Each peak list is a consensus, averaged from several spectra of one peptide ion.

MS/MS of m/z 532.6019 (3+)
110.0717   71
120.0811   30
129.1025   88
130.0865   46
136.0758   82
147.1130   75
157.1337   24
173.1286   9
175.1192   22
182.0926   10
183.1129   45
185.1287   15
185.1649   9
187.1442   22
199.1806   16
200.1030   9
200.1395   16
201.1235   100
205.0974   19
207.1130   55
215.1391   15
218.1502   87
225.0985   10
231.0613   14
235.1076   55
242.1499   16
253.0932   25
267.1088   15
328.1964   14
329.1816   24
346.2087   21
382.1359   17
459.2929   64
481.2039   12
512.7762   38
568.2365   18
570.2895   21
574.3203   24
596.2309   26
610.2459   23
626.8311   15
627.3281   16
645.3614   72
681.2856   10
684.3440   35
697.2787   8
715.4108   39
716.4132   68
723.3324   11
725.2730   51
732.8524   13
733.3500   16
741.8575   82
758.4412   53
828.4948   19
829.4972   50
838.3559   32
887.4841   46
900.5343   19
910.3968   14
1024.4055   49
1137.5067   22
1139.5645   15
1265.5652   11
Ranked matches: {"IDDIDHEIADLQAK": "leaning, 75%", "IDN[Deamidated]IDHEIADLQAK": "doubtful, 15%"}
Marked peaks for the first candidate: imm(H) (110.0717); y1-H2O (129.1025); y1-NH3 (130.0865); y1 (147.1130); internal-IA-CO (157.1337); internal-IA (185.1287); internal-QA (200.1030); y2-H2O (200.1395); a2 (201.1235); y2 (218.1502); internal-DH-CO (225.0985); internal-DD (231.0613); internal-LQ (242.1499); internal-DH (253.0932); internal-HE (267.1088); y3-H2O (328.1964); y3-NH3 (329.1816); y3 (346.2087); internal-DHE (382.1359); y4 (459.2929); internal-DIDH (481.2039); y9²⁺ (512.7762); y10²⁺ (570.2895); y5 (574.3203); y11²⁺ (626.8311); y11²⁺ 13C (627.3281); y6 (645.3614); y12²⁺ (684.3440); y13-H2O²⁺ (732.8524); y13-NH3²⁺ (733.3500); y13²⁺ (741.8575); y7 (758.4412); b7 (838.3559); y8 (887.4841); b10 (1137.5067); y10 (1139.5645)

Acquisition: The sample is from Escherichia coli. The fragments were produced by HCD.